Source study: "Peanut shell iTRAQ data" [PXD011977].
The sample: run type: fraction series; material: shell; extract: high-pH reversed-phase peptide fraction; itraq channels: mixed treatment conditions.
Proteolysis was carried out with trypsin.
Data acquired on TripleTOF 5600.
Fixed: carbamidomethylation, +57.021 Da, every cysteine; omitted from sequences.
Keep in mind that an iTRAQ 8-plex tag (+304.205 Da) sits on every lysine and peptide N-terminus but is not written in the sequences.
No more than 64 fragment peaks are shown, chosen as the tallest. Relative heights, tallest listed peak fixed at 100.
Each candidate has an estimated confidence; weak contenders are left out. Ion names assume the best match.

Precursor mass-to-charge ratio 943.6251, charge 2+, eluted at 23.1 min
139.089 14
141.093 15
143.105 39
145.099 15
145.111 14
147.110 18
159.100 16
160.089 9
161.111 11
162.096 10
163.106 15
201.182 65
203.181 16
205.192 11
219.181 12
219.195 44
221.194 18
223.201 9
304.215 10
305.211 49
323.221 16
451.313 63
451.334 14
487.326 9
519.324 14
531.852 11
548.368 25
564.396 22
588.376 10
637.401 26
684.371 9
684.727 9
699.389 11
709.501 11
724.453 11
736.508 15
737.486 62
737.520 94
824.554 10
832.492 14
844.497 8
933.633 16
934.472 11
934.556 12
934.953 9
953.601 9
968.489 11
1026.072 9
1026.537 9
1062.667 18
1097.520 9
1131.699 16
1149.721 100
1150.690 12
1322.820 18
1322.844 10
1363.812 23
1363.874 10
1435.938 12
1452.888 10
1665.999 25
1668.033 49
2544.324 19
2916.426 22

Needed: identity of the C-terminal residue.
The residue is lysine (K).

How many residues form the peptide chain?
8 residues in total.

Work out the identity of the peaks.
m/z 451.313: y1 +K
m/z 564.396: y2 +L
m/z 824.554: y4 +LF
m/z 953.601: y5 +E
m/z 1149.721: y7 +PV
m/z 737.520: b1 +K
m/z 933.633: b3 +PV
m/z 1062.667: b4 +E
m/z 531.852: b4++
m/z 588.376: b5++ +L
m/z 1322.820: b6 +F
m/z 1435.938: b7 +L
m/z 1131.699: y7-H2O
m/z 305.211: cleaved tag

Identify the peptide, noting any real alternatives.
KPVELFLK (secure)